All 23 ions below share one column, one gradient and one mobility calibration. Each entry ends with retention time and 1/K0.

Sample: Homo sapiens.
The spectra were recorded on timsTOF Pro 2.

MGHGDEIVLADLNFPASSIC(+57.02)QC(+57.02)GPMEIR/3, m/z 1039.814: 91.8 min, 1/K0 1.066
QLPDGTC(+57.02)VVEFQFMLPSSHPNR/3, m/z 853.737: 86.6 min, 1/K0 1.042
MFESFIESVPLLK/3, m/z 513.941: 99.2 min, 1/K0 0.855
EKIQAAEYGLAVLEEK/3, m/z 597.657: 70.9 min, 1/K0 0.921
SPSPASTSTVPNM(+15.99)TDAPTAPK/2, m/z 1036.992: 45.4 min, 1/K0 1.206
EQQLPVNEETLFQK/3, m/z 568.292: 69.6 min, 1/K0 0.865
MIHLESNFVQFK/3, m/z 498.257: 69.8 min, 1/K0 0.810
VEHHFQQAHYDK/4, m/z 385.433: 21.9 min, 1/K0 0.741
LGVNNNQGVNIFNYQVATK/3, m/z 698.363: 75.7 min, 1/K0 0.928
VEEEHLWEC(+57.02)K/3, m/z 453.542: 43.3 min, 1/K0 0.819
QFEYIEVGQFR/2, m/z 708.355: 73.7 min, 1/K0 1.009
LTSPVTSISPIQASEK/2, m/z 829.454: 64.9 min, 1/K0 1.085
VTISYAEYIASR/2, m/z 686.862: 67.2 min, 1/K0 1.019
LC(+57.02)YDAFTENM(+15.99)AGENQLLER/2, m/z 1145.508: 73.7 min, 1/K0 1.251
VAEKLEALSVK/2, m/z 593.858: 47.0 min, 1/K0 0.983
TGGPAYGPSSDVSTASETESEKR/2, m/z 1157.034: 40.4 min, 1/K0 1.253
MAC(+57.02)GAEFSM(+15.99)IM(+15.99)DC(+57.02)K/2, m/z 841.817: 54.6 min, 1/K0 1.084
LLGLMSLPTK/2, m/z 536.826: 77.4 min, 1/K0 0.894
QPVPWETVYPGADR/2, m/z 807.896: 70.8 min, 1/K0 1.079
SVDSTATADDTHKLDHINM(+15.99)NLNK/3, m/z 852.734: 43.3 min, 1/K0 1.064
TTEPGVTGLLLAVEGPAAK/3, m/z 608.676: 89.2 min, 1/K0 0.952
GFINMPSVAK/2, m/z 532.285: 64.1 min, 1/K0 0.884
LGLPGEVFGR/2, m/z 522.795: 70.3 min, 1/K0 0.885